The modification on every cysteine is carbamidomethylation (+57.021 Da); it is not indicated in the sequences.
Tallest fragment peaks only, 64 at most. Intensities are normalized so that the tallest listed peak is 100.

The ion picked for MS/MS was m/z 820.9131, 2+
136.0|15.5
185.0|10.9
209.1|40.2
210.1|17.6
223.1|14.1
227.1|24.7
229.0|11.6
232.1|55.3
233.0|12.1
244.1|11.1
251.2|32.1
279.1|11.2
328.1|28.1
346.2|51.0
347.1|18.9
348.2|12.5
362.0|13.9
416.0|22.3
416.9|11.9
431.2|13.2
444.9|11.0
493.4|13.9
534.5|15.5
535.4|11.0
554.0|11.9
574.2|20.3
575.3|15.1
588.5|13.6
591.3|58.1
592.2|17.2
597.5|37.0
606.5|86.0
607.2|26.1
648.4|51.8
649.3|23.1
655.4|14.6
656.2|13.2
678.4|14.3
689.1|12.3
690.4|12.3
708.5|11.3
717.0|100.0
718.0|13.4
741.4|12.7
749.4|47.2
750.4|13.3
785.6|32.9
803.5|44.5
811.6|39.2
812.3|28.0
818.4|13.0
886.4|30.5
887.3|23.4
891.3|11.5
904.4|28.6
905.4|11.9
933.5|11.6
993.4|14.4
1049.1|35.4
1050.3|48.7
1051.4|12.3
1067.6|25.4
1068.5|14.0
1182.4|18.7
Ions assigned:
232.1: y2
591.3: y5
690.4: y6
803.5: y7
904.4: y8
1067.6: y9
534.5: y9++
1182.4: y10
648.4: y11++
717.0: y12++
785.6: y13++
209.1: b2
346.2: b3
574.2: b5
328.1: b3-H2O
933.5: b8-H2O
431.2: a4
811.6: precursor-H2O++
136.0: imm(Y)
592.2: y5 M+1
905.4: y8 M+1
1068.5: y9 M+1
Top hit: AHHLN[Deamidated]YTLVPFDGR, probability 98%
Modified residues: deamidation on N5; Formula: C75H109N21O21; From protein: Aminopeptidase Y (APE3, P37302); Stretches of unproven order: P10-D12, G13-R14

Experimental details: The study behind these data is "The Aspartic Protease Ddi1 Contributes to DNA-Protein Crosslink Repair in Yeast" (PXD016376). Species sampled: Saccharomyces cerevisiae. Experimental condition: material: chromatin fraction. The peptides come from proteins digested with trypsin. Tandem mass spectra were obtained on Orbitrap Fusion by means of HCD fragmentation. Fragment tolerance: 0.5 m/z.